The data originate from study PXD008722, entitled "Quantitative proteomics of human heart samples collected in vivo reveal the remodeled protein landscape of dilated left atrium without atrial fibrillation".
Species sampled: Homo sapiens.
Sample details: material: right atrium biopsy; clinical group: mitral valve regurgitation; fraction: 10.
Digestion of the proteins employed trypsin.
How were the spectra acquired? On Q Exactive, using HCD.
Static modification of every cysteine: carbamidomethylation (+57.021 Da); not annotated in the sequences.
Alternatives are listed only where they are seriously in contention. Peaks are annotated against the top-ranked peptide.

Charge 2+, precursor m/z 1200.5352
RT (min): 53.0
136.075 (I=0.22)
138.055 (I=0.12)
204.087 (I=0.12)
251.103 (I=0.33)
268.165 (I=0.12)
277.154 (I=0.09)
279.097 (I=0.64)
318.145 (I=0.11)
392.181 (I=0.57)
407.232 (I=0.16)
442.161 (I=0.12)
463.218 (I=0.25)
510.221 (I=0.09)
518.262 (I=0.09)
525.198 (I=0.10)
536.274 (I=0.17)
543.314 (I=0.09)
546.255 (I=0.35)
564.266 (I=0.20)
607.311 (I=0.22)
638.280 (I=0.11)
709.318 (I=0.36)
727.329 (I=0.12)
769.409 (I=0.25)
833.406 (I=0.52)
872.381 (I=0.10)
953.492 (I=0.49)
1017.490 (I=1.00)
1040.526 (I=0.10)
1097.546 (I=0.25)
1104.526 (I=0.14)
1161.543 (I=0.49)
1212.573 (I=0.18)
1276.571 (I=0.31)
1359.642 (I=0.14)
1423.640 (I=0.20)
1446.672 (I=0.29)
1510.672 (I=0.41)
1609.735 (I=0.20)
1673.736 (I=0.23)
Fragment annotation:
407.232  y3 +M[Oxidation]LK
536.274  y4 +E
607.311  y5 +A
833.406  y7 +PE
1017.490  y9 +PS
1104.526  y10 +S
1161.543  y11 +G
1276.571  y12 +D
1423.640  y13 +F
1510.672  y14 +S
1673.736  y15 +Y
279.097  b2 +DY
392.181  b3 +L
463.218  b4 +A
564.266  b5 +T
727.329  b6 +Y
518.262  y4-H2O
543.314  y5-CH4SO
769.409  y7-CH4SO
953.492  y9-CH4SO
1040.526  y10-CH4SO
1097.546  y11-CH4SO
1212.573  y12-CH4SO
1359.642  y13-CH4SO
1446.672  y14-CH4SO
1609.735  y15-CH4SO
546.255  b5-H2O
709.318  b6-H2O
872.381  b7-H2O
251.103  a2
277.154  internal YL
136.075  Y immonium
Top candidate: DYLATYYSFDGSPSPEAEM[Oxidation]LK
Probability: 0.99
Modifications: oxidation on M19 | Formula: C108H154N22O38S | Calculated mass: 2399.0515 Da | Bond coverage: 15 of 20 | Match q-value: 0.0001 | From protein: Indolethylamine N-methyltransferase (INMT, O95050) | Stretches of unproven order: D1-Y2, P13-S14, P15-E16, M19-K21